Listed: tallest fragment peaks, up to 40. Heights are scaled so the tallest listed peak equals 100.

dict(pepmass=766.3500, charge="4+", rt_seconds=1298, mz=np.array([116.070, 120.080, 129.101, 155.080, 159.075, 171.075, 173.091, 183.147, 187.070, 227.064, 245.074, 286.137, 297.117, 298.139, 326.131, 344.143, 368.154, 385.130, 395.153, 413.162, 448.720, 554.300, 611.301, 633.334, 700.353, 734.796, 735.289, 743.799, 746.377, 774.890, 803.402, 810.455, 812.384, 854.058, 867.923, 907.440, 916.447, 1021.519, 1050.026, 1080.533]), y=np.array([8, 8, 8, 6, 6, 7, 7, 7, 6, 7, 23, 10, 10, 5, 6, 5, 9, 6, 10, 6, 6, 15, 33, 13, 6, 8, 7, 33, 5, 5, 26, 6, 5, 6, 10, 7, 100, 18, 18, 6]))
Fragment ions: 245.074 [b2 +ED], 344.143 [b3 +V], 227.064 [b2-H2O], 326.131 [b3-H2O], 413.162 [b4-H2O]
Ranked matches:
  EDVSAGEDC[+57.0215]GPLPEGGPEPRSDGAKPGPRE (50%)
  KEVEKKDDFDWGKYLM[+15.9949]EDEEMDIGP (15%)
  another sequence or form (35%)
More than one sequence is compatible with the scan.
Precursor neutral mass: 3061.371 Da

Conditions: Organism(s): Homo sapiens. Experimental condition: material: urine; clinical group: healthy; extract: endogenous peptide fraction (ultrafiltrate); fraction: fraction 7-9; method: LC-MS/MS, Q Exactive. Fragmentation was carried out by HCD.